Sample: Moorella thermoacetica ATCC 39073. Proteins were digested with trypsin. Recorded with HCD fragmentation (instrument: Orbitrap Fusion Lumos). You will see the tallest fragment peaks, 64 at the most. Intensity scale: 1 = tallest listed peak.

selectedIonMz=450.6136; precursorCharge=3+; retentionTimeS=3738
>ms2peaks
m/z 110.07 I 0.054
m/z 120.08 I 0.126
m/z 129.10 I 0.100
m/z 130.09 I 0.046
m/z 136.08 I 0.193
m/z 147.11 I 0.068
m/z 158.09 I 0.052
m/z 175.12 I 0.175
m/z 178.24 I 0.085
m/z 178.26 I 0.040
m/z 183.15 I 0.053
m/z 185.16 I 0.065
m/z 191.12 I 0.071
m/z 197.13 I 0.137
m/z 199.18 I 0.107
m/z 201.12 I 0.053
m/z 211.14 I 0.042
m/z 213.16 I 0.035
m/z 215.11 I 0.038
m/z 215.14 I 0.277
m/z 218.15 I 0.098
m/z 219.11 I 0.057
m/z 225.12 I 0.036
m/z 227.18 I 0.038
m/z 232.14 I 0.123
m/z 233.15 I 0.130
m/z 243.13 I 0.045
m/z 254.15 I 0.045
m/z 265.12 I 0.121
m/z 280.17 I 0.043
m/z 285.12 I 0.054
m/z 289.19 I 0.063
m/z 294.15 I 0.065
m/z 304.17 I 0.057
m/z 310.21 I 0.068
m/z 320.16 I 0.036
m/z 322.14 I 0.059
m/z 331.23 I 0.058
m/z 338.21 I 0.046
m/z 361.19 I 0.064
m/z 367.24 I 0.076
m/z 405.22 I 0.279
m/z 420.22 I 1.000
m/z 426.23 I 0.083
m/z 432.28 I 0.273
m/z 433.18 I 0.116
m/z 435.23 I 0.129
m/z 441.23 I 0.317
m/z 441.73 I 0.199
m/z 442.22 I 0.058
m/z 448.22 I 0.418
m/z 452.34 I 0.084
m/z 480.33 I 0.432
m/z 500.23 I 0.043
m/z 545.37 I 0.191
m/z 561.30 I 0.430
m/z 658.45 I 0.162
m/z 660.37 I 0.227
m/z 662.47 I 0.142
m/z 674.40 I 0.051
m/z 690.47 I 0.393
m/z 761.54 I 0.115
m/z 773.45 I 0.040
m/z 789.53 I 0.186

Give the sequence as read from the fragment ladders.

A neutral mass of 1348.819 Da follows from the precursor at m/z 450.6136 with charge 3+.

The y-ion series, read from the C-terminus, with a start of 19.018 (water plus a proton):
y1 175.12: +156.10 = R
y2 232.14: +57.02 = G
y3 361.19: +129.05 = E
y4 448.22: +87.03 = S
y5 561.30: +113.08 = L/I
y6 660.37: +99.07 = V
y7 773.45: +113.08 = L/I
Subtract the last y ion from the whole peptide (MH+): 576.38 = residues left unassigned

b series, reading in from the N-terminus, initial value a proton (1.007):
b ion 367.24: +366.23 = residues left unassigned
b ion 480.33: +113.09 = L/I
b ion 690.47: +210.14 = a gap consistent with L/I + P
b ion 789.53: +99.06 = V

The complement of y 773.45 lies 97.05 from b 480.33: P

These steps get as far as [366.23]LPLVLSEGR, leaving the gaps open. Read L as L or I.

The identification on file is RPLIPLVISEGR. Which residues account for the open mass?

RPL weighs 366.238, for the gap of 366.23.
Total: 1348.819 Da calculated, 1348.819 Da from the precursor.

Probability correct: 99%
Assignments: 158.09 y1-NH3; 175.12 y1; 215.11 y2-NH3; 232.14 y2; 289.19 b5²⁺; 310.21 PLV internal; 361.19 y3; 367.24 b3; 448.22 y4; 452.34 a4; 480.33 b4; 561.30 y5; 660.37 y6; 662.47 a6; 690.47 b6; 761.54 a7; 773.45 y7; 789.53 b7
Likely interfering peptide: ELLITLAK, charge 2, m/z 450.79; its peaks: 147.11 y1; 218.15 y2; 243.13 b2; 331.23 y3; 432.28 y4; 545.37 y5; 658.45 y6